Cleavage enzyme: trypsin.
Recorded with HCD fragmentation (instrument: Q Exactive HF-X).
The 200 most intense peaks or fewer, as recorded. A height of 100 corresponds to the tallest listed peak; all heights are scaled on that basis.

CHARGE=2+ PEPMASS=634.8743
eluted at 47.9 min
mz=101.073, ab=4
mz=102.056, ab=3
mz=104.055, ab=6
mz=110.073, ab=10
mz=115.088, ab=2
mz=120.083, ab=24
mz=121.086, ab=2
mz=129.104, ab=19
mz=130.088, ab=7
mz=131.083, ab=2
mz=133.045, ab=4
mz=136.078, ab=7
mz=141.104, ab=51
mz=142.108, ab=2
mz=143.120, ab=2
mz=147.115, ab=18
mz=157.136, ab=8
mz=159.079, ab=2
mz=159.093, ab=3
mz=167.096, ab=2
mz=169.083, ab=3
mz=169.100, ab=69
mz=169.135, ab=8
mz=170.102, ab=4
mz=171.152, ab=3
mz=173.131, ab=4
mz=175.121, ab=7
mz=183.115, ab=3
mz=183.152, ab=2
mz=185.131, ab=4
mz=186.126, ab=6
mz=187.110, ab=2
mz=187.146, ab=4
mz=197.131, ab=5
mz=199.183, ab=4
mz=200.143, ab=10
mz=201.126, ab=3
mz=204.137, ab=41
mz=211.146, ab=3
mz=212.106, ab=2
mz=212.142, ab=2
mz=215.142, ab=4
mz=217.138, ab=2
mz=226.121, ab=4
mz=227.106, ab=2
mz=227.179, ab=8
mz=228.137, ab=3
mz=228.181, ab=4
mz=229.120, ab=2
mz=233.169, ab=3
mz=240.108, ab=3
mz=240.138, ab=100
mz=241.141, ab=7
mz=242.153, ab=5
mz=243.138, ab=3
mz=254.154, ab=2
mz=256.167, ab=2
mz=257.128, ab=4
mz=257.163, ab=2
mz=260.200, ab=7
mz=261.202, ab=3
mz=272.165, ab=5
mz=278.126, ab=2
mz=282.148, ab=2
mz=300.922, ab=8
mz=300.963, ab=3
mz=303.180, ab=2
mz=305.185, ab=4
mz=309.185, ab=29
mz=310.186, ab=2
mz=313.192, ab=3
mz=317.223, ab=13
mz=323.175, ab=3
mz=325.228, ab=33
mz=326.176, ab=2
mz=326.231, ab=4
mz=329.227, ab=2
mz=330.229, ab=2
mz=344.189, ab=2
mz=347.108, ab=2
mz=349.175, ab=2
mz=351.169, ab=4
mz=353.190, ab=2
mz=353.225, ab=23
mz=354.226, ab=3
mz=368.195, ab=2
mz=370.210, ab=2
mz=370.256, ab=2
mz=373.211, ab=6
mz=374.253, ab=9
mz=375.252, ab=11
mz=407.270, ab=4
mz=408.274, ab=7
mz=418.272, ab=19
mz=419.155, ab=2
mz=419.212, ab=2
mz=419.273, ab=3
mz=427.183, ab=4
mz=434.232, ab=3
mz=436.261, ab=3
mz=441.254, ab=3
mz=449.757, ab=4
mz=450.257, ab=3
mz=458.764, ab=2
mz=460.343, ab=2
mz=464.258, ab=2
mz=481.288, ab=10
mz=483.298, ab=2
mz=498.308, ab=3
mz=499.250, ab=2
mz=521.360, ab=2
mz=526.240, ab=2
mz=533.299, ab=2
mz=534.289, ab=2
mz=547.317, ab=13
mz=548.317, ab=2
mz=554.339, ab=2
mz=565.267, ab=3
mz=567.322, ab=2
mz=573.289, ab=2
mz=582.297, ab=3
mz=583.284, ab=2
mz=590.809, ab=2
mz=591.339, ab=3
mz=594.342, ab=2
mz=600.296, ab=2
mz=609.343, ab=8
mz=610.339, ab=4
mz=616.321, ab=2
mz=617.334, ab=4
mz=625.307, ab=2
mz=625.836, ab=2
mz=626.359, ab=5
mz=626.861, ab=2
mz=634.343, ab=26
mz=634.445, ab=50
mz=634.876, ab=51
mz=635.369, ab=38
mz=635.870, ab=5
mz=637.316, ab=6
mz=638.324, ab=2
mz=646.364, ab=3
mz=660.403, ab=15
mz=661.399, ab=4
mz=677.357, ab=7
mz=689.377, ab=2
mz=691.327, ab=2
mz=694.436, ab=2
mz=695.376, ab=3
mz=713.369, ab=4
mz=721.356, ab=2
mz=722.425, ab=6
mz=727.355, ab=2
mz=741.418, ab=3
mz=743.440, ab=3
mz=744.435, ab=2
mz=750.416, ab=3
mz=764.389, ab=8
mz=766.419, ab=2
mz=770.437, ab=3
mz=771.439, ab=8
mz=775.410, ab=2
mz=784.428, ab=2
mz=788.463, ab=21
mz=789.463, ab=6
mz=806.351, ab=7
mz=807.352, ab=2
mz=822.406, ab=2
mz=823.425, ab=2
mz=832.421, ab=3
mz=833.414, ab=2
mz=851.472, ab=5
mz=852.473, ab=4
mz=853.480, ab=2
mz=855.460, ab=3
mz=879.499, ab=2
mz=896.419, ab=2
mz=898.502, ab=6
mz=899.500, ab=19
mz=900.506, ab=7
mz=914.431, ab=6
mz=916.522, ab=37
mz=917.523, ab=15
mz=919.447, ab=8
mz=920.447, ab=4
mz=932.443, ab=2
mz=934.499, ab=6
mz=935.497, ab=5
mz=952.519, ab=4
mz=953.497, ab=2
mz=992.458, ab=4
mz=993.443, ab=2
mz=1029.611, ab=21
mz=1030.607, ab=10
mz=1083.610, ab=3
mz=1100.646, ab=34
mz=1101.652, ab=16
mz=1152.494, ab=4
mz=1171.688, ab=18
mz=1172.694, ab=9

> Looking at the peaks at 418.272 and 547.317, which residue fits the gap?
Observed difference: 129.045. Matching residue: glutamate (E). Residue mass: 129.043.

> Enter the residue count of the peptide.
Number of residues: 12.

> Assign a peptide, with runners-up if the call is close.
PAAIQQLETLGK - 0.99

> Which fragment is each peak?
ion	m/z
immonium Q	101.07
immonium E	102.06
y1-H2O	129.10
y1-NH3	130.09
a2	141.10
a2 iso1	142.11
y1	147.12
AI-CO internal	157.14
b2	169.10
b2 iso1	170.10
AI internal	185.13
y2-H2O	186.13
y2-NH3	187.11
TL-CO internal	187.15
TL-H2O internal	197.13
y2	204.14
a3	212.14
TL internal	215.14
b3	240.14
b3 iso1	241.14
IQ internal	242.15
LE internal	243.14
TLG-H2O internal	254.15
AAI internal	256.17
QQ internal	257.13
TLG internal	272.17
AIQ internal	313.19
y3	317.22
a4	325.23
LET-H2O internal	326.18
a4 iso1	326.23
LET internal	344.19
b4	353.23
b4 iso1	354.23
y4	418.27
y4 iso1	419.27
AIQQ internal	441.25
y8-H2O++	449.76
y8-H2O++ iso1	450.26
y8++	458.76
b5-NH3	464.26
b5	481.29
IQQL internal	483.30
y5	547.32
y5 iso1	548.32
b6-H2O	591.34
b6	609.34
prec-NH3++	626.36
prec-NH3++ iso1	626.86
prec++	634.88
y6	660.40
a7	694.44
b7	722.43
y7-NH3	771.44
y7	788.46
y7 iso1	789.46
b8	851.47
b8 iso1	852.47
b8 iso2	853.48
y8-NH3	899.50
y8-NH3 iso1	900.51
y8	916.52
y8 iso1	917.52
b9	952.52
y9	1029.61
y9 iso1	1030.61
y10-NH3	1083.61
y10	1100.65
y10 iso1	1101.65
y11	1171.69
y11 iso1	1172.69

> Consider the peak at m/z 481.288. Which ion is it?
m/z 481.288 is assigned as b5, that is, the first 5 residues (PAAIQ), charge 1+.

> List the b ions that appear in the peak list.
b2, b3, b4, b5, b6, b7, b8 and b9.

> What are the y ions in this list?
y1, y2, y3, y4, y5, y6, y7, y8, y9, y10 and y11.

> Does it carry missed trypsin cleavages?
Zero missed sites.